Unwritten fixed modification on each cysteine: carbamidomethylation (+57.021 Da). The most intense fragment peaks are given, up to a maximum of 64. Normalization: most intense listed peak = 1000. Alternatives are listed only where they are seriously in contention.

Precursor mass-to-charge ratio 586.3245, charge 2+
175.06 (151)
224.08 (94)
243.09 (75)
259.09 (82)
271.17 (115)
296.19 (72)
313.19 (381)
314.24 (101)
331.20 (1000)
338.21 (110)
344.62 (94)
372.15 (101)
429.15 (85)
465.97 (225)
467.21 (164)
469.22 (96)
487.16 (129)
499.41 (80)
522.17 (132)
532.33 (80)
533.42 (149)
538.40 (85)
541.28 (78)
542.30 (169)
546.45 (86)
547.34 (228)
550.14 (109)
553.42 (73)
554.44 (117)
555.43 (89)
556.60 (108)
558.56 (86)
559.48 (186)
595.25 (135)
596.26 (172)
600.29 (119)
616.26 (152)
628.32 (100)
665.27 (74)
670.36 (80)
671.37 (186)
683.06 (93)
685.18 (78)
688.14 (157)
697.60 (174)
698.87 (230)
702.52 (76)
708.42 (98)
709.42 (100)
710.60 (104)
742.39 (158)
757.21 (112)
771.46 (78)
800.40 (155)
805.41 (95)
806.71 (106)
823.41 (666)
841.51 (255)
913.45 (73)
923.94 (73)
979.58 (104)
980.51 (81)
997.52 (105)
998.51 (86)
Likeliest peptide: QLLEELDRR
Estimated probability: 99%
Formula: C49H86N16O17; Calculated monoisotopic mass: 1170.6357 Da; Bond coverage: 4 of 8; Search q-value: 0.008; Measured neutral mass: 1170.634 Da
Assigned peaks:
175.06 (151) (y(1))
224.08 (94) (b(2)-H2O)
243.09 (75) (unknown)
259.09 (82) (unknown)
271.17 (115) (unknown)
296.19 (72) (unknown)
313.19 (381) (y(2)-H2O)
314.24 (101) (unknown)
331.20 (1000) (y(2))
338.21 (110) (b(3)-NH3)
344.62 (94) (unknown)
372.15 (101) (unknown)
429.15 (85) (unknown)
465.97 (225) (y(7)++)
467.21 (164) (unknown)
469.22 (96) (unknown)
487.16 (129) (unknown)
499.41 (80) (unknown)
522.17 (132) (unknown)
532.33 (80) (unknown)
533.42 (149) (unknown)
538.40 (85) (unknown)
541.28 (78) (y(4)-H2O)
542.30 (169) (y(4)-NH3)
546.45 (86) (unknown)
547.34 (228) (unknown)
550.14 (109) (unknown)
553.42 (73) (unknown)
554.44 (117) (unknown)
555.43 (89) (unknown)
556.60 (108) (unknown)
558.56 (86) (unknown)
559.48 (186) (y(4))
595.25 (135) (b(5)-H2O)
596.26 (172) (b(5)-NH3)
600.29 (119) (unknown)
616.26 (152) (unknown)
628.32 (100) (unknown)
665.27 (74) (unknown)
670.36 (80) (y(5)-H2O)
671.37 (186) (y(5)-NH3)
683.06 (93) (unknown)
685.18 (78) (unknown)
688.14 (157) (unknown)
697.60 (174) (unknown)
698.87 (230) (unknown)
702.52 (76) (unknown)
708.42 (98) (b(6)-H2O)
709.42 (100) (b(6)-NH3)
710.60 (104) (unknown)
742.39 (158) (unknown)
757.21 (112) (unknown)
771.46 (78) (unknown)
800.40 (155) (y(6)-NH3)
805.41 (95) (unknown)
806.71 (106) (unknown)
823.41 (666) (b(7)-H2O)
841.51 (255) (b(7))
913.45 (73) (y(7)-NH3)
923.94 (73) (unknown)
979.58 (104) (b(8)-H2O)
980.51 (81) (unknown)
997.52 (105) (b(8))
998.51 (86) (unknown)

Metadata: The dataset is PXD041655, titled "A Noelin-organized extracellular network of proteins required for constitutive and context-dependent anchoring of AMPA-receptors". Species in the dataset: Mus musculus and Rattus norvegicus. Sample details: method: Orbitrap Elite, nanoLC-MS/MS, CID top-10, positive; genotype: Noelin-1/2/3 triple knockout; treatment: affinity purification with anti-GluA1-4 antibody mix. Digested with trypsin. Fragmentation: CID. Fragments were measured at unit resolution, so match them within 0.5 m/z.